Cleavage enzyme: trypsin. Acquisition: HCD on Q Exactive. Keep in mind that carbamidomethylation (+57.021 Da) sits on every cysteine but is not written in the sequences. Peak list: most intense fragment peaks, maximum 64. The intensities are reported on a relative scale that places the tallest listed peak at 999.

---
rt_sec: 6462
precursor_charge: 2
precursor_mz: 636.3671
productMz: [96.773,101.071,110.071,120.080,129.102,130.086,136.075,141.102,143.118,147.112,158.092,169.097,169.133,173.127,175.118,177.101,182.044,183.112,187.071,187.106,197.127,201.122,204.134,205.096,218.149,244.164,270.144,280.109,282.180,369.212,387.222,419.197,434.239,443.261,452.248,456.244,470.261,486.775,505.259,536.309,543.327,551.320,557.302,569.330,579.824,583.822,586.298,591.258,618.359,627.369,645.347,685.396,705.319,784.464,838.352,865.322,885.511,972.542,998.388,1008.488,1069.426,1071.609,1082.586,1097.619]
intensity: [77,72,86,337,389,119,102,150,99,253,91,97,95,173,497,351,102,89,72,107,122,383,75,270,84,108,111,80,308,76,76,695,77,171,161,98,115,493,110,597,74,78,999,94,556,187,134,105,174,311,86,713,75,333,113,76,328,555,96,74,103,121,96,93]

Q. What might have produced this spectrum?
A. LSVSTVKPLGDR, secure

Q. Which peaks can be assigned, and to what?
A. y1-NH3 at 158.092, internal SV-H2O at 169.097, a2 at 173.127, y1 at 175.118, b2-H2O at 183.112, internal SV at 187.106, b2 at 201.122, b3-H2O at 282.180, b4-H2O at 369.212, b4 at 387.222, y8²⁺ at 443.261, b5-H2O at 470.261, y9²⁺ at 486.775, y10²⁺ at 536.309, y5 at 557.302, b6-H2O at 569.330, y11²⁺ at 579.824, y6 at 685.396, y7 at 784.464, y8 at 885.511, y9 at 972.542, y10 at 1071.609, b11 at 1097.619

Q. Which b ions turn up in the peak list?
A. b2, b4 and b11.

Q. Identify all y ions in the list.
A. y1, y5, y6, y7, y8, y9, y10 and y11.

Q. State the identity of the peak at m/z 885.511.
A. The ion at m/z 885.511 is y8, corresponding to the last 8 residues (TVKPLGDR), charge 1+.